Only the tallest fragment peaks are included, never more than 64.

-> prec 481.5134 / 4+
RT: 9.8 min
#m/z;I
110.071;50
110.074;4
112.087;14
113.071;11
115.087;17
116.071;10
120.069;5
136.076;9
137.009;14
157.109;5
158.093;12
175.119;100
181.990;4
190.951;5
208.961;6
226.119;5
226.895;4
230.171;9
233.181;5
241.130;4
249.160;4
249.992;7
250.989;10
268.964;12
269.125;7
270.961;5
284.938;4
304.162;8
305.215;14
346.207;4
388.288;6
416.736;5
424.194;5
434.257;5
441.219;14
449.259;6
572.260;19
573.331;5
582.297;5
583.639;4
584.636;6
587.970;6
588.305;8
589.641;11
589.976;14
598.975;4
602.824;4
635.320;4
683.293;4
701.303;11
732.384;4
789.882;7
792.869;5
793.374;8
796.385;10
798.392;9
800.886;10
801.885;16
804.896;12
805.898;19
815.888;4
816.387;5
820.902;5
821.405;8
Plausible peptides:
  (+304.21)-EREAK(+304.21)EMHER [99%]
Elemental formula: C68[13C]14H137N21[15N]4O25S | Precursor mass error: -2.3 ppm | Matched intensity: 43% | Bond coverage: 7 of 9 | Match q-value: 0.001 | Protein match: DnaJ homolog subfamily C member 8 (DNAJC8, O75937) | Residues: 179-188 | Neutral mass: 1922.024 Da | Residues the ladder does not order: R2-E3, A4-K5
Matched peaks: 110.071 [immonium H] | 112.087 [immonium R-NH3] | 157.109 [y1-H2O] | 158.093 [y1-NH3] | 175.119 [y1] | 304.162 [y2] | 305.215 [cleaved tag] | 424.194 [y3-NH3] | 434.257 [b1] | 441.219 [y3] | 572.260 [y4] | 573.331 [b2-NH3] | 602.824 [y7(2+)] | 683.293 [y5-H2O] | 701.303 [y5]

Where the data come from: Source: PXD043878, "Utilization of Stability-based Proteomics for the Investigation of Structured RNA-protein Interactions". The sample was obtained from Homo sapiens. Recorded for this sample: strain: LNCaP; material: nuclear lysate. Proteolytic enzyme: trypsin. Fragment spectra were generated by HCD and measured on Orbitrap Exploris 480.